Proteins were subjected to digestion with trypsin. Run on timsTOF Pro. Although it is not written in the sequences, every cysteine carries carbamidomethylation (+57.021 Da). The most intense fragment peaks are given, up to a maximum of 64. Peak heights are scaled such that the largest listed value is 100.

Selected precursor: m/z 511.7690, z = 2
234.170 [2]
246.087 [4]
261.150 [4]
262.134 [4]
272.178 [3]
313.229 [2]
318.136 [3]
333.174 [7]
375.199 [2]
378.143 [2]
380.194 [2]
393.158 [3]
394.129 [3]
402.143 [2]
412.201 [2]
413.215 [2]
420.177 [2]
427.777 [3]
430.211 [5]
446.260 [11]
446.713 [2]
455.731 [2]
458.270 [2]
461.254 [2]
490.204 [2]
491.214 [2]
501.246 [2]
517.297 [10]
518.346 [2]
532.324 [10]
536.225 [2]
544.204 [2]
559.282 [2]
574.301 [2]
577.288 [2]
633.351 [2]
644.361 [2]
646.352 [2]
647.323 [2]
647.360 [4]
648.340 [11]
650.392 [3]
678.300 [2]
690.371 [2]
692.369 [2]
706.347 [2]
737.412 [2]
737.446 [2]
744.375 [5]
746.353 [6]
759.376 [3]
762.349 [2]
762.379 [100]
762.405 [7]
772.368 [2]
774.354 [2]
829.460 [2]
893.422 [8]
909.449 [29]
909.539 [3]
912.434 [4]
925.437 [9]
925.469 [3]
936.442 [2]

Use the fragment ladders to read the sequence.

In neutral form, the 2+ precursor at m/z 511.7690 has a mass of 1021.523 Da.

y ladder (C-terminus first), start = water + proton (19.018):
y ion 333.174: +314.156 = tentatively K + W, or Q + W, order unknown
y ion 446.260: +113.086 = L/I
y ion 517.297: +71.037 = A
y ion 648.340: +131.043 = M
y ion 762.379: +114.039 = N
y ion 909.449: +147.070 = F
MH+ exceeds the last y ion by 113.08, corresponding to L/I

The b series is read from the N-terminus and starts from a proton (1.007):
b ion 375.199: +374.192 = unidentified residues
b ion 577.288: +202.089 = tentatively A + M, or T + T, order unknown
b ion 690.371: +113.083 = L/I
MH+ less water exceeds the last b ion by 314.15, corresponding to tentatively Q + W, order unknown

What the steps support is LFNMAL{314.156}; they leave the rest open. I and L are not distinguished.

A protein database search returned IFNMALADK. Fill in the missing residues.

- ADK: calculated 314.159, observed 314.156
The peptide's calculated mass is 1021.527 Da.

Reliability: 0.99
Annotation: 333.174: y3, 375.199: b3, 393.158: int. FNM, 430.211: int. NMAL, 446.260: y4, 446.713: y8-NH3^2, 517.297: y5, 577.288: b5, 648.340: y6, 690.371: b6, 744.375: b7-NH3, 762.379: y7, 909.449: y8